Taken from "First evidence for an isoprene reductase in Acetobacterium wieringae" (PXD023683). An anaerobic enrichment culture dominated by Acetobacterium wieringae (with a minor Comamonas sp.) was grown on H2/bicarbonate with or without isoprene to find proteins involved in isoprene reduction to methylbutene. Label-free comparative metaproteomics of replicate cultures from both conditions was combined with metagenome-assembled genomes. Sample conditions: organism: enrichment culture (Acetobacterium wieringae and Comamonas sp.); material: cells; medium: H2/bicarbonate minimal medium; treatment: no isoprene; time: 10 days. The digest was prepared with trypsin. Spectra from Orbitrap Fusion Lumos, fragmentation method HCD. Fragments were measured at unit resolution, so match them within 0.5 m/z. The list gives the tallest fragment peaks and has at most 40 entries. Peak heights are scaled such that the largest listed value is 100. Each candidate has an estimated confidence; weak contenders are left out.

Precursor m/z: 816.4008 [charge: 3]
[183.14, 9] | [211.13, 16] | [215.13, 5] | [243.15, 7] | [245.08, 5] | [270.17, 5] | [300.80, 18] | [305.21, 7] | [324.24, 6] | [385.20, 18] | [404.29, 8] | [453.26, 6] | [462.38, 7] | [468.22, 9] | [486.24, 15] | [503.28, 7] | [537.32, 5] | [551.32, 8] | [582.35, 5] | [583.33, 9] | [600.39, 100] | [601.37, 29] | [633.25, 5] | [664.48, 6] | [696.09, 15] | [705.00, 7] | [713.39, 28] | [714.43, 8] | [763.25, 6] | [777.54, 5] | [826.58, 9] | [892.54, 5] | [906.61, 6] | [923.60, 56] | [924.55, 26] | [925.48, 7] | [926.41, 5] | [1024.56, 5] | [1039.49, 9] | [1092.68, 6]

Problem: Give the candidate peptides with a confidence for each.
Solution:
#1 ELLDEYEFPGDDTPIIPGSALR - 99%

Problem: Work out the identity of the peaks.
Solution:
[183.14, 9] [none] | [211.13, 16] [none] | [215.13, 5] [a2] | [243.15, 7] [b2] | [245.08, 5] [none] | [270.17, 5] [y2-H2O] | [300.80, 18] [y6++ or b5++] | [305.21, 7] [none] | [324.24, 6] [none] | [385.20, 18] [none] | [404.29, 8] [none] | [453.26, 6] [b4-H2O] | [462.38, 7] [y9++] | [468.22, 9] [none] | [486.24, 15] [y5-NH3] | [503.28, 7] [y5] | [537.32, 5] [none] | [551.32, 8] [none] | [582.35, 5] [none] | [583.33, 9] [y6-NH3 or b5-NH3] | [600.39, 100] [y6] | [601.37, 29] [y6 isotope] | [633.25, 5] [none] | [664.48, 6] [none] | [696.09, 15] [y14-H2O++] | [705.00, 7] [y14++] | [713.39, 28] [y7] | [714.43, 8] [y7 isotope] | [763.25, 6] [none] | [777.54, 5] [none] | [826.58, 9] [y8] | [892.54, 5] [b7] | [906.61, 6] [y9-NH3] | [923.60, 56] [y9] | [924.55, 26] [none] | [925.48, 7] [none] | [926.41, 5] [none] | [1024.56, 5] [y10] | [1039.49, 9] [b8] | [1092.68, 6] [none]

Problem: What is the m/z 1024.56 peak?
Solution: The peak at m/z 1024.56 is the ion y10, which here means the last 10 residues (TPIIPGSALR), charge 1+.

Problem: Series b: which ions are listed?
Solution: b2, b7 and b8.